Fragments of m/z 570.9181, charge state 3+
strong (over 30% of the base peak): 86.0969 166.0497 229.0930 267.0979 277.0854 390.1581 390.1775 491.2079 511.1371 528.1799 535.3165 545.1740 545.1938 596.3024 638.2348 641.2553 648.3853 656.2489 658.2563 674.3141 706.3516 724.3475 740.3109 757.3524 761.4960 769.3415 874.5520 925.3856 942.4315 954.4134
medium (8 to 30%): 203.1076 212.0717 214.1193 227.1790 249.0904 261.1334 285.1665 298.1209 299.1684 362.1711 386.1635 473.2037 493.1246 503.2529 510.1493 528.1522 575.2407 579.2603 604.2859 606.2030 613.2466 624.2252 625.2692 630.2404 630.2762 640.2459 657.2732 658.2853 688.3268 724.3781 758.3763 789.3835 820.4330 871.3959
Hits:
1. NNSNDIVNAIM(ox)ELTM(ox), 99%
Mass error: -16.1 ppm
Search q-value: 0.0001
Measured neutral mass: 1709.732 Da
Peaks accounted for:
641.2553 b6-NH3
267.0979 y2
86.0969 Imm-L/I
545.1938 b5
740.3109 b7-NH3
491.2079 y4-H2O
769.3415 y6
229.0930 b2
757.3524 b7
954.4134 y8
925.3856 b9-NH3
942.4315 b9
871.3959 b8
503.2529 int. IM(ox)EL
249.0904 y2-H2O
362.1711 y3-H2O
658.2853 b6

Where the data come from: This one is from Homo sapiens. Conditions of this sample: strain: 201B7 induced pluripotent stem cell line (passage 32); material: cell lysate tryptic digest. The peptides come from proteins digested with trypsin. MS/MS acquired on TripleTOF 5600.